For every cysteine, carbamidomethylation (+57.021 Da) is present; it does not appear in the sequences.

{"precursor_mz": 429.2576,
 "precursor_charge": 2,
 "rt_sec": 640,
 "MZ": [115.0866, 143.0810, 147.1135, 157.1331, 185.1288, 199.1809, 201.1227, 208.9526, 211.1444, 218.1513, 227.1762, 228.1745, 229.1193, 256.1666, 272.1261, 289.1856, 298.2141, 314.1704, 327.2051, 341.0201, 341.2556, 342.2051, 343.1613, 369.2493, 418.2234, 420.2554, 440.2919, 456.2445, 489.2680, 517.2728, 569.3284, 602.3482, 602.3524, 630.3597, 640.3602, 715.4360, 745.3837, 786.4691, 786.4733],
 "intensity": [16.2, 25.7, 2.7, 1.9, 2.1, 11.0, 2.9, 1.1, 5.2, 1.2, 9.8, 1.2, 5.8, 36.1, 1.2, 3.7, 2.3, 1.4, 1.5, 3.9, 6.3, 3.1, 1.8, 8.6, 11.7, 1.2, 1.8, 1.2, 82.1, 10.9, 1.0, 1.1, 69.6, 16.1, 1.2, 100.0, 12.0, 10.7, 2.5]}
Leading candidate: AALIAEAAK
How sure: 0.99
Alternative assignments: nothing close
Modified residues: none | Elemental formula: C38H68N10O12 | Calculated monoisotopic mass: 856.5018 Da | Mass error: -1.4 ppm | Measured neutral mass: 856.501 Da | Residues the ladder does not order: none
Annotated peaks: 715.44 -> y7 | 489.27 -> y5 | 602.35 -> y6 | 256.17 -> b3 | 143.08 -> b2 | 115.09 -> a2 | 418.22 -> y4 | 199.18 -> int LI-CO | 227.18 -> int LI | 369.25 -> b4 | 341.26 -> a4 | 289.19 -> y3 | 201.12 -> y2-NH3 | 147.11 -> y1 | 786.47 -> y8 | 298.21 -> int ALI | 185.13 -> int AL | 157.13 -> int AL-CO | 343.16 -> int AEAA | 440.29 -> b5 | 314.17 -> int IAE | 272.13 -> int AEA | 640.36 -> b7 | 420.26 -> p-H2O^2+ | 228.17 -> a3 | 218.15 -> y2 | 569.33 -> b6

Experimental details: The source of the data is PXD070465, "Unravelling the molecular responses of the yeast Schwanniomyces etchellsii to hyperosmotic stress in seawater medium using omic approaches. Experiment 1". Enzyme used for proteolysis: trypsin. Measured on TripleTOF 6600+.